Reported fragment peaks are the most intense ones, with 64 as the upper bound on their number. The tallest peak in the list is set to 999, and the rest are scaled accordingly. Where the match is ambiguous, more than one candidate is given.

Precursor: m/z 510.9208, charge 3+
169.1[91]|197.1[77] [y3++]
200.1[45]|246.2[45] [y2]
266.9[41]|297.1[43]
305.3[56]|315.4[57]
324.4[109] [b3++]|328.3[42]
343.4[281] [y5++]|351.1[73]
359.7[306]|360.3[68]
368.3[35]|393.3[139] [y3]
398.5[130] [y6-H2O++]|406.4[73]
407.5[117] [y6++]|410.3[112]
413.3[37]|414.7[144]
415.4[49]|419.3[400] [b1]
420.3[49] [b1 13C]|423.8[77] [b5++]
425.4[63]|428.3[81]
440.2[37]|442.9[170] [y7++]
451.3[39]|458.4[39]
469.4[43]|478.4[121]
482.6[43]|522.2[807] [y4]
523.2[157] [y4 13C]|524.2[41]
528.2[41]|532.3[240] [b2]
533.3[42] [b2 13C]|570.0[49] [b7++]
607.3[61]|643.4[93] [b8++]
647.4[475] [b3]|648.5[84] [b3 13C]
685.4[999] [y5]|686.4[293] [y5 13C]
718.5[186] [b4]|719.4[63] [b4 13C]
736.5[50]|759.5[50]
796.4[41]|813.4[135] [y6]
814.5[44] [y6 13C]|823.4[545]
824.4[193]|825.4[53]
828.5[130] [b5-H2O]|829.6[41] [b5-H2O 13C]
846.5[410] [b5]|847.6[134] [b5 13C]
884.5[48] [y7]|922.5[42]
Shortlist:
#1 (+304.21)-NLDAQYEM(+15.99)AR	confident, 99%
PTMs: an iTRAQ 8-plex tag on the N-terminus and oxidation on M8 | Matched intensity: 68% | Bond coverage: 8 of 9 | Neutral mass: 1529.741 Da

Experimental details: The origin of the sample is Rattus rattus. Conditions of this sample: material: INS-1E insulinoma cells; strain: INS-1E. The peptides result from digestion with trypsin. Fragmentation was carried out by CID, with LTQ Orbitrap Velos as the instrument. Fragments were measured at unit resolution, so match them within 0.5 m/z.